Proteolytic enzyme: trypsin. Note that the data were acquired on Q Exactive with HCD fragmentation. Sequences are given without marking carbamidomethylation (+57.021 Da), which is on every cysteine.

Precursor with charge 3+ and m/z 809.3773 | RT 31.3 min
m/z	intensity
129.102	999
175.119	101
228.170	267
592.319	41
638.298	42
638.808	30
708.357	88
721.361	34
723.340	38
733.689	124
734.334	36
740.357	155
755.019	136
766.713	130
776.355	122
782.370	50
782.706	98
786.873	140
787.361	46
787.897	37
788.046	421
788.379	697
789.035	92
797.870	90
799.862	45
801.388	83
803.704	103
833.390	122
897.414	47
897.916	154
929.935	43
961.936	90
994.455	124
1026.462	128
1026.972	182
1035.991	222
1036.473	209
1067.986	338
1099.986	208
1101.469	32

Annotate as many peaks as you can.
mz,ion
175.119,y1
592.319,y5
721.361,y6
740.357,y12++
797.870,y13++
833.390,y14++
897.414,y15++
961.936,y16++
1026.462,y17++
1099.986,y18++
776.355,y19+++
228.170,b2
708.357,y12-CH4SO++
801.388,y14-CH4SO++
929.935,y16-CH4SO++
1067.986,y18-CH4SO++
788.046,precursor-CH4SO+++
803.704,precursor-NH3+++
788.379,precursor-CH4SO+++ isotope
1026.972,y17++ isotope

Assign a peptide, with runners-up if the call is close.
- VKM(ox)EEQADQM(ox)RQQAEAFQAR	near certain